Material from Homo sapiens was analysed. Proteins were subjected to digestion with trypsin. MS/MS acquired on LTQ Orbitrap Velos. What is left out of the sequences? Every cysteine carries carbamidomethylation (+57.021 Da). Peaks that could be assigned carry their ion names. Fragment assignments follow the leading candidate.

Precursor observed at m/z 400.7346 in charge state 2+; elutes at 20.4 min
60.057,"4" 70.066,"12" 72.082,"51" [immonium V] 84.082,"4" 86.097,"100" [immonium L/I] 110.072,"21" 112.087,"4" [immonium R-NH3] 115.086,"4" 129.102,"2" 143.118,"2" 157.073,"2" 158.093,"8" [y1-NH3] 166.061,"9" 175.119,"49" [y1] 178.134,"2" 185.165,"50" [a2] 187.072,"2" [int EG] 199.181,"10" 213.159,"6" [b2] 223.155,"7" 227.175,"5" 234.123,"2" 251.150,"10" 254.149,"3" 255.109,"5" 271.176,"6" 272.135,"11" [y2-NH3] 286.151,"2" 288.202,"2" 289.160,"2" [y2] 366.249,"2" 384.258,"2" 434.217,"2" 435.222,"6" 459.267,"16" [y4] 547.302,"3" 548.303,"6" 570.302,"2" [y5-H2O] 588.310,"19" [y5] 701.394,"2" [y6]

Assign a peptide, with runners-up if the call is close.
  VIEGINR 0.99

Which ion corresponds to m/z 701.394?
m/z 701.394 is identified as y6, representing the last 6 residues (IEGINR), charge 1+.

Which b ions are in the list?
b2.